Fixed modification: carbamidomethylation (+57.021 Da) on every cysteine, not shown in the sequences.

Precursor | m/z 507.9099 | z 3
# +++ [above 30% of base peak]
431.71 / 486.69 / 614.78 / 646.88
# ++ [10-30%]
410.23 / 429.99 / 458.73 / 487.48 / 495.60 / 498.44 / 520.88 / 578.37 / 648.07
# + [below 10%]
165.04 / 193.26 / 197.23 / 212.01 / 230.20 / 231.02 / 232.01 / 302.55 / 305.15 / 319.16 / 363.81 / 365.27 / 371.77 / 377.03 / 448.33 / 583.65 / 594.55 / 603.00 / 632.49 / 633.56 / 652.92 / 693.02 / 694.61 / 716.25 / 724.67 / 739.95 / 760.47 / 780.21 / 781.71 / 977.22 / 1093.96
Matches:
1. TKHDLM[+15.9949]M[+15.9949]KGEGSR	high
Formula: C60H104N20O22S2; Error: +0.2 ppm; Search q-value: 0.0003; Protein: Cleavage and polyadenylation specificity factor subunit 2 (CPSF2, Q9P2I0); Residues: 437-449; Taxon: Homo sapiens; Neutral mass: 1520.708 Da
Marked peaks: 319.16 = y3 | 448.33 = y4 | 780.21 = y7 | 520.88 = y9++ | 646.88 = y11++ | 431.71 = y11+++ | 230.20 = b2 | 371.77 = b6++ | 578.37 = y10++ or b5-NH3

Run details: The sample was taken from Homo sapiens. The protease here was trypsin. MS2 resolution: low (0.5 m/z tolerance).